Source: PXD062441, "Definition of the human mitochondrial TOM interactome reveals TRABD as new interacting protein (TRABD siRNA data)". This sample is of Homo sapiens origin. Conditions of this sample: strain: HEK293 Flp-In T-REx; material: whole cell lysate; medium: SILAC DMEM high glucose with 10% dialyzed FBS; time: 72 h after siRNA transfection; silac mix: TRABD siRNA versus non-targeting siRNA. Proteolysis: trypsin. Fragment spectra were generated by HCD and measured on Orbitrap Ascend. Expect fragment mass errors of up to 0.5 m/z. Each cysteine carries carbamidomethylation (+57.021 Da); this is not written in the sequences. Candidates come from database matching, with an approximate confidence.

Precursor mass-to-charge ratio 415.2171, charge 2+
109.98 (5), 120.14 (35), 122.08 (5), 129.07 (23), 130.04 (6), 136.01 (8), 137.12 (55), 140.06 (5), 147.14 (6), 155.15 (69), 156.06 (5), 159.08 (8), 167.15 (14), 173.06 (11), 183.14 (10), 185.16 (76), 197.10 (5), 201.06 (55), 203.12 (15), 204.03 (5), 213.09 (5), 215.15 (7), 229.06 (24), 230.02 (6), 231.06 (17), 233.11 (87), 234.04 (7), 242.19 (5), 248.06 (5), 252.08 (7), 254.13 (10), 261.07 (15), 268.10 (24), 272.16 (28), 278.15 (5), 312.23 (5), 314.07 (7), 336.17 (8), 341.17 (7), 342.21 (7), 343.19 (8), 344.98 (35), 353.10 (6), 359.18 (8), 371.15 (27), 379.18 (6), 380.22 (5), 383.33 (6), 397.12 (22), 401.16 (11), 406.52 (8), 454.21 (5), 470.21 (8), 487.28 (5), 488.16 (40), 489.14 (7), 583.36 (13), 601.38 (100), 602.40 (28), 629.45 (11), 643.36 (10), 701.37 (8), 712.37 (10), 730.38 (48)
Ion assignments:
- y1-18, 167.15
- y1, 185.16
- a2, 201.06
- b2, 229.06
- y2-18, 254.13
- y2, 272.16
- b3, 342.21
- y3, 401.16
- y4-18, 470.21
- y4, 488.16
- y4 13C, 489.14
- y5, 601.38
- y5 13C, 602.40
- y6-18, 712.37
- y6, 730.38
Sequence: VELSESR(+10)
Probability: 0.99
Formula: C27[13C]6H58N6[15N]4O14 | Precursor mass error: -2.4 ppm | Share of listed intensity explained: 41% | Backbone bonds with an ion: 6 of 6 | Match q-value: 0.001 | Protein: DNA replication licensing factor MCM3 (MCM3, P25205) | Measured neutral mass: 828.420 Da | Residues the ladder does not order: none